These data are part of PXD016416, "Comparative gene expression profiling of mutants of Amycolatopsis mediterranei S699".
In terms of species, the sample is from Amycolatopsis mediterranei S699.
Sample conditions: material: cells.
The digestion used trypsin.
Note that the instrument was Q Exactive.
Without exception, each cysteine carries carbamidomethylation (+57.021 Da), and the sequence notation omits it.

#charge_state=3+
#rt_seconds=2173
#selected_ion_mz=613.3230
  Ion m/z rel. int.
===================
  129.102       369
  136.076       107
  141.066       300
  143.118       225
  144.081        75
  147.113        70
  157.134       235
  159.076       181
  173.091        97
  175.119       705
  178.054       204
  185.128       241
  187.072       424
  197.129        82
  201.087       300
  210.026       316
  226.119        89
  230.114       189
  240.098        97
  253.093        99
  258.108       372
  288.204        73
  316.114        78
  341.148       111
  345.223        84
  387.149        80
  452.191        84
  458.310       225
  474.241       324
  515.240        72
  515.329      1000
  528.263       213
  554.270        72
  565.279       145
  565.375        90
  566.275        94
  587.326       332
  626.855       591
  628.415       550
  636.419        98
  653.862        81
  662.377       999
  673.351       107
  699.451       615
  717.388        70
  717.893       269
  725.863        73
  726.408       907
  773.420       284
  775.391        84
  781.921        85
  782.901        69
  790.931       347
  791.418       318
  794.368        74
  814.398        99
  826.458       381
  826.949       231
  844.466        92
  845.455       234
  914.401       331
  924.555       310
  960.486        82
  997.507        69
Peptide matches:
1. ADAEQAGRDPQALGVALR (99%)
PTMs: none
Elemental formula: C76H128N26O27
Calculated mass: 1836.9442 Da
Error: +1.6 ppm
Matched intensity: 65%
Cleavages seen: 12 of 17
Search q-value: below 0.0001
Protein: Monooxygenase (RAM_07135, A0A9R0NSQ1)
Protein's organism: Amycolatopsis mediterranei
Matched peaks: 157.13 internal AL-CO | 159.08 a2 | 173.09 internal AE-CO | 175.12 y1 | 185.13 internal AL | 187.07 b2 | 201.09 internal AE | 226.12 internal PQ | 230.11 a3 | 240.10 b3-H2O | 258.11 b3 | 288.20 y2 | 316.11 internal DAE | 341.15 internal DPQ | 387.15 b4 | 458.31 y4 | 515.33 y5 | 626.86 y12++ | 628.42 y6 | 653.86 y13-NH3++ | 662.38 y13++ | 699.45 y7 | 717.89 y14-NH3++ | 726.41 y14++ | 781.92 y15-H2O++ | 790.93 y15++ | 826.46 y16++ | 914.40 b9 | 924.56 y9